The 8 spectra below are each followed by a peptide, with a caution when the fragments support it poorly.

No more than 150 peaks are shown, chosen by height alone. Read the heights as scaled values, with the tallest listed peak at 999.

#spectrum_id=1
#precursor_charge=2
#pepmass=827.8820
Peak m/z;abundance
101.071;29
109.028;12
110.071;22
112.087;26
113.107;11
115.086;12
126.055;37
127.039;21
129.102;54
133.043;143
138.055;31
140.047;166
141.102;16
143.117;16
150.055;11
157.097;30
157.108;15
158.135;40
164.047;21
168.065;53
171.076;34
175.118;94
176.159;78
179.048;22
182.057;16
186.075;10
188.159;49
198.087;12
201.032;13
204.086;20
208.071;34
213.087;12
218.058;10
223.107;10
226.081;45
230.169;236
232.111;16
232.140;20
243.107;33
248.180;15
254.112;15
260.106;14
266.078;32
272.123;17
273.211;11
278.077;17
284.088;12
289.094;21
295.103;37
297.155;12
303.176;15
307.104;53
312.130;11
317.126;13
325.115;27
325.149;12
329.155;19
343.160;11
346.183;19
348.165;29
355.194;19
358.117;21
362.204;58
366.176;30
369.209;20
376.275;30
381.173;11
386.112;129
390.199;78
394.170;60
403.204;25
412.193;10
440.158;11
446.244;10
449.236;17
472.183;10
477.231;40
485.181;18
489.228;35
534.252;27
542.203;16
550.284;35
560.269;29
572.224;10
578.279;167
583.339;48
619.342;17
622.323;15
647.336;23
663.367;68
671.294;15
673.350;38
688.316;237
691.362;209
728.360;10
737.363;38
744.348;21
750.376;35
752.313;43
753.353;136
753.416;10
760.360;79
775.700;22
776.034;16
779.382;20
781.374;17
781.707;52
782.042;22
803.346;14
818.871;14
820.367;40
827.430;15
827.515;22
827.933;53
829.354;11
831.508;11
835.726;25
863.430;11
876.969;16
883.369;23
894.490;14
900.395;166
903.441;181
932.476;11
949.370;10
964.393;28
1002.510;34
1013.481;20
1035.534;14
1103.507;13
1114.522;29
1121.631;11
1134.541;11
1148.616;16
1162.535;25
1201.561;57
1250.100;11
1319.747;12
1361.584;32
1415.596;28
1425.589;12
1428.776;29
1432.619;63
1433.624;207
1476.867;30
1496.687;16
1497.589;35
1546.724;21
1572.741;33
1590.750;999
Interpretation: [TMT6plex]-C[Carbamidomethyl]STIPDVC[Carbamidomethyl]M[Oxidation]NGR - 99%
Formula: C62[13C]4H112N19[15N]O23S3 | Termini: one end was not made by the enzyme | Stretches of unproven order: P5-D6
Matched peaks: imm. R-NH3 = 112.087 | imm. C(cam) = 133.043 | y1-H2O = 157.108 | y1 = 175.118 | intact tag = 230.169 | y2 = 232.140 | y3-NH3 = 329.155 | y3 = 346.183 | a1 = 362.204 | b1 = 390.199 | a2 = 449.236 | b2 = 477.231 | a3 = 550.284 | b3-H2O = 560.269 | b3 = 578.279 | a4 = 663.367 | b4-H2O = 673.350 | y6-CH4SO = 688.316 | b4 = 691.362 | y6 = 752.313 | y7-CH4SO = 803.346 | precursor-H2O++ = 818.871 | y8-CH4SO = 900.395 | b6 = 903.441 | y8 = 964.393 | b7 = 1002.510 | y9-CH4SO = 1013.481 | y10-CH4SO = 1114.522 | a8 = 1134.541 | b8 = 1162.535 | y11-CH4SO = 1201.561

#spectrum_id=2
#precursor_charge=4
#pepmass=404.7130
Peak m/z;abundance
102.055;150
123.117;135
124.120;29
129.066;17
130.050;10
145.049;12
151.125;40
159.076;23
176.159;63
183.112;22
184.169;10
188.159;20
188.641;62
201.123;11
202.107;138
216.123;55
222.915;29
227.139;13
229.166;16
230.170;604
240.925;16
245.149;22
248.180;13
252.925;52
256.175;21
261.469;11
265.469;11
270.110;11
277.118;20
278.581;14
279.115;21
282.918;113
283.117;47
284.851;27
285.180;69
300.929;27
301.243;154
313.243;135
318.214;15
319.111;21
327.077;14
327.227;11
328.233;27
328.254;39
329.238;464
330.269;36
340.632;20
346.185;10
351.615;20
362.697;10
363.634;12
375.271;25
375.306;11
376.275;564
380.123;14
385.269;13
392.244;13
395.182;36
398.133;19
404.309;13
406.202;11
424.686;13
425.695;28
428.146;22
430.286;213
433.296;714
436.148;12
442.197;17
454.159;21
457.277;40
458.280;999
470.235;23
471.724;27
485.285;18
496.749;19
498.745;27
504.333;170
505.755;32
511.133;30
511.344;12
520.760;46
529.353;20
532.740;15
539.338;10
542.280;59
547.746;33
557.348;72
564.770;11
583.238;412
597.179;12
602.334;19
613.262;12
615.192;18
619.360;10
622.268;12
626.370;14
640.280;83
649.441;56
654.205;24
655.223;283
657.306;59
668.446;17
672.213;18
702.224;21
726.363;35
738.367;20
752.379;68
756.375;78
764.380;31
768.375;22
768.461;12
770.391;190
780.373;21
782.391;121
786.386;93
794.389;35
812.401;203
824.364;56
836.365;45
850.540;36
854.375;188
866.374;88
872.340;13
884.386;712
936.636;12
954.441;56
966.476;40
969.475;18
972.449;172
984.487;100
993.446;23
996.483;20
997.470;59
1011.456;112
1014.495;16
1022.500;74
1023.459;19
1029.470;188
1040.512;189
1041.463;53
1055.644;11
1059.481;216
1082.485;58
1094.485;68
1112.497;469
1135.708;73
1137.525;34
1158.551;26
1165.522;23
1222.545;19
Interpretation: [TMT6plex]-VEVSSDLDAGK[TMT6plex] with a calcium ion in place of two protons (+37.947 Da) (unlocalised) - 90%
Matched peaks: imm. E = 102.055 | int. AG = 129.066 | y1++ = 188.641 | intact tag = 230.170 | a1 = 301.243 | b1 = 329.238 | y1 = 376.275 | a2 = 430.286 | y2 = 433.296 | b2 = 458.280 | y3 = 504.333 | a3 = 529.353 | b3-H2O = 539.338 | b3 = 557.348 | y4-NH3 = 602.334 | y4 = 619.360 | b4-H2O = 626.370 | b6-H2O = 866.374 | b6 = 884.386 | y7-H2O = 954.441 | a7 = 969.475 | y7 = 972.449 | b7 = 997.470 | y8-H2O = 1041.463 | y8 = 1059.481 | b8-H2O = 1094.485 | b8 = 1112.497 | y9 = 1158.551 | b9-H2O = 1165.522 | b10-H2O = 1222.545

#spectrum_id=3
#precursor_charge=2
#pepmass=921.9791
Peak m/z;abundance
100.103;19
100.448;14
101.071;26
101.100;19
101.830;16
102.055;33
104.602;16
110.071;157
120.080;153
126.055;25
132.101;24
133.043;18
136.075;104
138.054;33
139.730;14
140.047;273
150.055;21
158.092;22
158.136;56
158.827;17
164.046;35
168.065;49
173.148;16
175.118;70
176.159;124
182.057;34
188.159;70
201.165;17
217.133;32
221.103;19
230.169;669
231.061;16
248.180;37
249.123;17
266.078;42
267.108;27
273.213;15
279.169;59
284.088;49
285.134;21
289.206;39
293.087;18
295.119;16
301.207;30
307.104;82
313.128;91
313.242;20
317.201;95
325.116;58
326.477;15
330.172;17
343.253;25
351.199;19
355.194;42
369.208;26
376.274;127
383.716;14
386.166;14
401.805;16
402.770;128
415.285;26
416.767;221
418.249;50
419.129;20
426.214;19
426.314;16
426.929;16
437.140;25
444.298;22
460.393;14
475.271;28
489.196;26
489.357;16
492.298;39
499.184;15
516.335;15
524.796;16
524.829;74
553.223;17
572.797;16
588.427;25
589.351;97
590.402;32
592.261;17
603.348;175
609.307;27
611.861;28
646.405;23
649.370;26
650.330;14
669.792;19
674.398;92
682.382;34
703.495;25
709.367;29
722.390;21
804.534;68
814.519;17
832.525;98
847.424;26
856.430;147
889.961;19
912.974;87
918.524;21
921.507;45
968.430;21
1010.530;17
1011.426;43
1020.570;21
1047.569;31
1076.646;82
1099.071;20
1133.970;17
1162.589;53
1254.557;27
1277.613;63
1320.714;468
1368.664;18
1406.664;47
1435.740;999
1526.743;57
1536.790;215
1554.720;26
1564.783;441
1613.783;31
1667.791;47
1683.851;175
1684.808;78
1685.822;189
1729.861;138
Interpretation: [TMT6plex]-STGK[TMT6plex]PFEDDEFL - 99%
Formula: C78[13C]8H129N15[15N]2O27 | Termini: one end was not made by the enzyme | Stretches of unproven order: P5-F6
Matched peaks: imm. E = 102.055 | imm. F = 120.080 | y1 = 132.101 | intact tag = 230.169 | y2 = 279.169 | a1 = 289.206 | b1 = 317.201 | b2 = 418.249 | b3 = 475.271 | int. PFED = 489.196 | int. TGK[TMT6plex] = 516.335 | b7++ = 603.348 | b9-H2O++ = 709.367 | a4 = 804.534 | b4-H2O = 814.519 | b4 = 832.525 | b11-H2O++ = 847.424 | b11++ = 856.430 | precursor-H2O++ = 912.974 | y8 = 1011.426 | b6 = 1076.646 | b8 = 1320.714 | b9 = 1435.740 | y11 = 1526.743 | a10 = 1536.790 | b10 = 1564.783

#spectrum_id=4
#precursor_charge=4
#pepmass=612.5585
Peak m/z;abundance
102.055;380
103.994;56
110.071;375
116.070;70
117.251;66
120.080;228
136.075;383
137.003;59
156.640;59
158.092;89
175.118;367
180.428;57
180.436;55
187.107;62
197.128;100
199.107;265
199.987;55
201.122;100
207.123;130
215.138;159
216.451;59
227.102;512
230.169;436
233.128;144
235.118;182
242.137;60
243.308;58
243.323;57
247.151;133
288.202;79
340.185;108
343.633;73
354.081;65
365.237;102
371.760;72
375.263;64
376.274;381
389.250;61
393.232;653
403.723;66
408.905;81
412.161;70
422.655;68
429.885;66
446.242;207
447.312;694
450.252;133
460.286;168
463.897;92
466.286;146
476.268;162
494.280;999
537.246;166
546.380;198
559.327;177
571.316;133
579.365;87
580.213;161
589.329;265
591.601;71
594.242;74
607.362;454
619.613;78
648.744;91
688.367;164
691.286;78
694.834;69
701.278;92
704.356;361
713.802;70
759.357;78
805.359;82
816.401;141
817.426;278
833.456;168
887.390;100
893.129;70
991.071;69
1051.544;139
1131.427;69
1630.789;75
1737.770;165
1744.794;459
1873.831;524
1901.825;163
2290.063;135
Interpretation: [TMT6plex]-SELEELEMLGGPGYEVAK[TMT6plex] and a calcium ion in place of two protons (+37.947 Da), position not fixed by the fragments - 40%
Matched peaks: imm. E = 102.055 | imm. Y = 136.075 | intact tag = 230.169 | y1 = 376.274 | b2 = 446.242 | y2 = 447.312 | y3 = 546.380 | b3 = 559.327 | b4 = 688.367 | y12++ = 759.357 | precursor+++ = 816.401 | y13 = 1630.789 | a15 = 1873.831 | b15 = 1901.825

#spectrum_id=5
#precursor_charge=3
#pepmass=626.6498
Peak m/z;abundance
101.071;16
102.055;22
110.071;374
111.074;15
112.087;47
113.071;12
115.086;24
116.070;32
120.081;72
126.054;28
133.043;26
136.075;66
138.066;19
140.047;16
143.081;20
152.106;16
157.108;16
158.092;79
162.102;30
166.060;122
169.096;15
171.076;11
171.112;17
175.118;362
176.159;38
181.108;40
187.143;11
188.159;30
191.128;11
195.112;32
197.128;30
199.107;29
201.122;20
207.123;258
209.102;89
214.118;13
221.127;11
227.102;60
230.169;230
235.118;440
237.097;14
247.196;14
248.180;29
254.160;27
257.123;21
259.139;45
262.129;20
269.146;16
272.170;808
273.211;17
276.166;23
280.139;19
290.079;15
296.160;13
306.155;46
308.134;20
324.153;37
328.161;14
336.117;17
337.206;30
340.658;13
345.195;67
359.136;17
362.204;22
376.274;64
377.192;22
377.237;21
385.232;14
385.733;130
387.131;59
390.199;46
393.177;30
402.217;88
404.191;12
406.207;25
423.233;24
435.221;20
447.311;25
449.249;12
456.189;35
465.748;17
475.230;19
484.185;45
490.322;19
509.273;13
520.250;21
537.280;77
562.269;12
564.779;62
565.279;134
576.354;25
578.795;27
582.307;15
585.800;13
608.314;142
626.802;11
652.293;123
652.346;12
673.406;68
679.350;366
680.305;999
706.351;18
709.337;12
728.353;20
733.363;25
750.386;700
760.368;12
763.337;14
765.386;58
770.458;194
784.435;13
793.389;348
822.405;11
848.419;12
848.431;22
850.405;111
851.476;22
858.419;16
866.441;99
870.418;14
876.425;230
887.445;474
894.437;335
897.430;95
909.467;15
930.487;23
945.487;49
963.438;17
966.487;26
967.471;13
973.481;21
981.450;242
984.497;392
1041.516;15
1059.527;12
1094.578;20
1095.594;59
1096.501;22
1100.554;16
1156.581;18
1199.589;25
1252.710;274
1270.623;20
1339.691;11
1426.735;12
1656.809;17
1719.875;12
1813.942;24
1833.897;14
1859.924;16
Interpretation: [TMT6plex]-N[Deamidated]GYDLTPHAAANFTR - 99%
Formula: C80[13C]4H125N22[15N]O26 | Stretches of unproven order: none
Matched peaks: imm. H = 110.071 | imm. H M+1 = 111.074 | imm. R-NH3 = 112.087 | int. AA-CO = 115.086 | imm. F = 120.081 | imm. Y = 136.075 | int. AA = 143.081 | y1-H2O = 157.108 | y1-NH3 = 158.092 | int. TP-CO = 171.112 | y1 = 175.118 | int. HA-CO = 181.108 | int. TP = 199.107 | int. PH-CO = 207.123 | int. HA = 209.102 | int. AAA = 214.118 | intact tag = 230.169 | int. PH = 235.118 | int. AAN = 257.123 | y2-NH3 = 259.139 | y2 = 276.166 | int. HAA = 280.139 | int. PHA = 306.155 | int. AAAN = 328.161 | int. GYD = 336.117 | b1 = 345.195 | int. PHAA = 377.192 | b2 = 402.217 | int. AANF = 404.191 | y3-NH3 = 406.207 | y3 = 423.233 | y8-H2O++ = 435.221 | int. LTPH = 449.249 | y4-NH3 = 520.250 | y4 = 537.280 | int. PHAAAN = 562.269 | b8++ = 564.779 | b3 = 565.279 | y5 = 608.314 | y6 = 679.350 | b4 = 680.305 | b12++ = 728.353 | y7-NH3 = 733.363 | y7 = 750.386 | b5 = 793.389 | a6 = 866.441 | y8-NH3 = 870.418 | b6-H2O = 876.425 | y8 = 887.445 | b6 = 894.437 | y9-H2O = 966.487 | y9-NH3 = 967.471 | b7-H2O = 973.481 | y9 = 984.497 | b9 = 1199.589 | b10 = 1270.623

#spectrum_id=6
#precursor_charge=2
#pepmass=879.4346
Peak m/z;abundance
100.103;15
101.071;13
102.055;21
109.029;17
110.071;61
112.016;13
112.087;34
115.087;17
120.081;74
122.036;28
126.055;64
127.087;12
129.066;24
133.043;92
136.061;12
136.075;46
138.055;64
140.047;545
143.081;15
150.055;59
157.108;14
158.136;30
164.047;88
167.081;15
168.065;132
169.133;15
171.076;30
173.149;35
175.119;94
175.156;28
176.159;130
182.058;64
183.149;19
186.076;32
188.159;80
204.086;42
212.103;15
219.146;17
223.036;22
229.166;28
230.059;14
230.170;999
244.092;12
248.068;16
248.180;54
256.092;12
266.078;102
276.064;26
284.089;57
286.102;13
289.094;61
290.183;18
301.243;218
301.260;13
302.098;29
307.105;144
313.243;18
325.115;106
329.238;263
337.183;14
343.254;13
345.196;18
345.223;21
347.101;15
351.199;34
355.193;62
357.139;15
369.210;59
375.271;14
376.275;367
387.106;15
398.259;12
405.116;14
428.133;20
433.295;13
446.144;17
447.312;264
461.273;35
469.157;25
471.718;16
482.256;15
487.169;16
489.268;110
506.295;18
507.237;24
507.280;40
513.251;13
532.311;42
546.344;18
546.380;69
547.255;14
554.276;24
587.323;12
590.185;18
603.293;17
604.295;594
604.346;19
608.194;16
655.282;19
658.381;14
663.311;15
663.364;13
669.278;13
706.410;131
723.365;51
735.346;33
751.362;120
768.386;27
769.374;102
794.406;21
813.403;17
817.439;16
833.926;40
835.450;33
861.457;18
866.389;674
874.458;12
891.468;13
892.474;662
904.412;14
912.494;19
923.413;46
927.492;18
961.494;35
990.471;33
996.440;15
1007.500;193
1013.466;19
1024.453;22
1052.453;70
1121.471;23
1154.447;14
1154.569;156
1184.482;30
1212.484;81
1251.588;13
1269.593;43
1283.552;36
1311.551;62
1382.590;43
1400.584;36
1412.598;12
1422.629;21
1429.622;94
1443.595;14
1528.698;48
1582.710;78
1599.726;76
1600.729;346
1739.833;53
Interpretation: [TMT6plex]-VC[Carbamidomethyl]DFN[Deamidated]GEC[Carbamidomethyl]VAK[TMT6plex] - 99%
Formula: C69[13C]8H122N16[15N]2O24S2 | Stretches of unproven order: none
Matched peaks: imm. E = 102.055 | imm. F = 120.081 | imm. C(cam) = 133.043 | intact tag = 230.170 | int. C[Carbamidomethyl]D-CO = 248.068 | int. C[Carbamidomethyl]D = 276.064 | int. N[Deamidated]GE-H2O = 284.089 | a1 = 301.243 | int. N[Deamidated]GE = 302.098 | b1 = 329.238 | int. GEC[Carbamidomethyl] = 347.101 | y1 = 376.275 | y2 = 447.312 | a2 = 461.273 | b2 = 489.268 | y3 = 546.380 | b3 = 604.295 | y4 = 706.410 | a4 = 723.365 | b4 = 751.362 | y5-H2O = 817.439 | y5 = 835.450 | b5 = 866.389 | y6-H2O = 874.458 | y6 = 892.474 | b6 = 923.413 | y7-NH3 = 990.471 | y7 = 1007.500 | a7 = 1024.453 | b7 = 1052.453 | y8 = 1154.569 | a8 = 1184.482 | b8 = 1212.484 | y9-H2O = 1251.588 | y9 = 1269.593 | a9 = 1283.552 | b9 = 1311.551 | b10 = 1382.590 | y10-NH3 = 1412.598 | y10 = 1429.622

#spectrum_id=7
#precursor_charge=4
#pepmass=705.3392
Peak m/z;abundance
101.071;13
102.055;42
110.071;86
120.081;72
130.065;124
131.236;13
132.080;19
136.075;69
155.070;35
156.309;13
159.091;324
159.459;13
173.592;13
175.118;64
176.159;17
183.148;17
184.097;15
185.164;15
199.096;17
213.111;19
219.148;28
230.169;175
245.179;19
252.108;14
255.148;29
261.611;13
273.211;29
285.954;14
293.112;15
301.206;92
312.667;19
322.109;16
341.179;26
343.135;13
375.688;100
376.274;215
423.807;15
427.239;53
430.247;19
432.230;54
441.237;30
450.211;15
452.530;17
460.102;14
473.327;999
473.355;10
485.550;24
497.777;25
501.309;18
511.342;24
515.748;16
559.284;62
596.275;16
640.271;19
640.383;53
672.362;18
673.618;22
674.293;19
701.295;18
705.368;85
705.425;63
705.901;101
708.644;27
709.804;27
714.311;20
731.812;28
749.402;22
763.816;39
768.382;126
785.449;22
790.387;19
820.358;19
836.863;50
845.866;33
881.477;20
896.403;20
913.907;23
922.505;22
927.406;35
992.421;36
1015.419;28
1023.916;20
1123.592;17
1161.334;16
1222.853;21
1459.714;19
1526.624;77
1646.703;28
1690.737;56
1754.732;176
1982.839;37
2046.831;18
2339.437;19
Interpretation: [TMT6plex]-APIEM[Oxidation]GTQQDGDIDYEWLPK[TMT6plex] and a calcium ion in place of two protons (+37.947 Da), position not fixed by the fragments - 40%
Matched peaks: imm. Q = 101.071 | imm. E = 102.055 | imm. Y = 136.075 | imm. W = 159.091 | intact tag = 230.169 | a1 = 273.211 | int. YE = 293.112 | b1 = 301.206 | y1 = 376.274 | y2 = 473.327 | b3 = 511.342 | b4 = 640.383 | b12 = 1526.624 | b14-CH4SO = 1690.737 | b14 = 1754.732 | b16-CH4SO = 1982.839 | b16 = 2046.831

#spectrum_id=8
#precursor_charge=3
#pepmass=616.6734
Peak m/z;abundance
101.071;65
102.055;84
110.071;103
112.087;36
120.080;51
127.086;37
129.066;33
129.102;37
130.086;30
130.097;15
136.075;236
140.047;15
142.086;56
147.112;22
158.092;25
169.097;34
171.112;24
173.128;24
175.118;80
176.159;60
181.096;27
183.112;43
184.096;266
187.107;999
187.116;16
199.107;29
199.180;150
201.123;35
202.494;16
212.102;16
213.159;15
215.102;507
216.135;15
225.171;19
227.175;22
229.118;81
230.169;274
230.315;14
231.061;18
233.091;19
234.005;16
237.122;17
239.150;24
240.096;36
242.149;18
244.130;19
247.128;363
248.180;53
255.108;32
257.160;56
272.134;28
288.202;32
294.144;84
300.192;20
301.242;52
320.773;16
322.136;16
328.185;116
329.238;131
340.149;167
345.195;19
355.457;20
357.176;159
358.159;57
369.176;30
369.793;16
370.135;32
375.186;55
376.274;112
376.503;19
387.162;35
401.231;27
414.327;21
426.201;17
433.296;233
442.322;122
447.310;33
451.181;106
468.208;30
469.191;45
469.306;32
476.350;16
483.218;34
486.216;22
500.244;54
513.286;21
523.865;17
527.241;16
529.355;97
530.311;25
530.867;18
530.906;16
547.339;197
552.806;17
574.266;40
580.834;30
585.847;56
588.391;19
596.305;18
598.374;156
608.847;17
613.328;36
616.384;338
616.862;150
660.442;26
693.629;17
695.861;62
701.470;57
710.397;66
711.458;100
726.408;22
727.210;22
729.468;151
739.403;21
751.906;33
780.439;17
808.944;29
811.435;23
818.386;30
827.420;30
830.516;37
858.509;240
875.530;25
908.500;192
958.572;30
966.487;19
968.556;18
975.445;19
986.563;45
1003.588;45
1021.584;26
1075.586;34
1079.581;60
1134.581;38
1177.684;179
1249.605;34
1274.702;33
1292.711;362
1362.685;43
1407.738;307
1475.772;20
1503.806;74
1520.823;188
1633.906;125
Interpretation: DVIIDDRLPTYNGK[TMT6plex] - 99%
Formula: C79[13C]4H135N20[15N]O26 | Stretches of unproven order: D1-V2, P9-T10
Matched peaks: imm. R-NH3 = 112.087 | imm. Y = 136.075 | int. PT-CO = 171.112 | int. PT-H2O = 181.096 | a2 = 187.107 | int. PT = 199.107 | int. II-CO = 199.180 | int. ID-CO = 201.123 | int. VI = 213.159 | b2 = 215.102 | int. II = 227.175 | int. ID = 229.118 | intact tag = 230.169 | int. DD = 231.061 | int. DR = 272.134 | a3 = 300.192 | b3 = 328.185 | y1 = 376.274 | int. DDR = 387.162 | y2 = 433.296 | int. IDDR = 500.244 | y3-NH3 = 530.311 | y3 = 547.339 | y8-NH3++ = 580.834 | y10-NH3++ = 695.861 | y4 = 710.397 | y11-H2O++ = 751.906 | y12-NH3++ = 808.944 | b7 = 827.420 | y6 = 908.500 | y7 = 1021.584 | y8 = 1177.684 | y9-H2O = 1274.702 | y9 = 1292.711 | y10 = 1407.738 | y11-NH3 = 1503.806 | y11 = 1520.823 | y12 = 1633.906

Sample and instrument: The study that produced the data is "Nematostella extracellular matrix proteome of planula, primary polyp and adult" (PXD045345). The specimen is from Nematostella vectensis. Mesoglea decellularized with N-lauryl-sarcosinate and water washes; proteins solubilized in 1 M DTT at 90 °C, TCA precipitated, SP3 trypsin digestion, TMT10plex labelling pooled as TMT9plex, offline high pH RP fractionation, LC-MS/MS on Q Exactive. Proteolysis was carried out with trypsin. Spectrometer: Q Exactive.